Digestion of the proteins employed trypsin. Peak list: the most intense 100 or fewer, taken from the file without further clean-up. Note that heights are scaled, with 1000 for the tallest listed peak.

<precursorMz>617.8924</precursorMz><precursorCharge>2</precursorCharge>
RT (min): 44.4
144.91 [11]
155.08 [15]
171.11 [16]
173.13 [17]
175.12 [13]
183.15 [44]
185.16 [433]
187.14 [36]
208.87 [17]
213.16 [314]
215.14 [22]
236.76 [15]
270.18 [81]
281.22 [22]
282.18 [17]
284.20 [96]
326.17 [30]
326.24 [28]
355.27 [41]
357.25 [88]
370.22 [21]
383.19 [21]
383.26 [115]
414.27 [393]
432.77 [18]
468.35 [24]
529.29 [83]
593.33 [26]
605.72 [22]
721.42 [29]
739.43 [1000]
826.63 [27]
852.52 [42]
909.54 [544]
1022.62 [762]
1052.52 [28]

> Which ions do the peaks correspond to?
357.25 -> y3+ +PIK | 414.27 -> y4+ +G | 529.29 -> y5+ +D | 739.43 -> y7+ +PL | 370.22 -> y7++ | 852.52 -> y8+ +L | 909.54 -> y9+ +G | 1022.62 -> y10+ +L | 213.16 -> b2+ +IV | 326.24 -> b3+ +L | 383.26 -> b4+ +G | 721.42 -> y7-H2O+ | 185.16 -> a2+ | 355.27 -> a4+ | 155.08 -> GP internal | 171.11 -> LG internal | 270.18 -> VLG internal | 284.20 -> LGL internal | 326.17 -> PLD internal | 593.33 -> PLDGPI internal

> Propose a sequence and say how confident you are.
1. IVLGLPLDGPIK (firm, 99%)

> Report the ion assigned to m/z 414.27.
m/z 414.27 is y4+: the last 4 residues (GPIK), charge 1+.

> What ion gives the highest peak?
The signal at m/z 739.43 corresponds to y7+, namely the last 7 residues (PLDGPIK), charge 1+.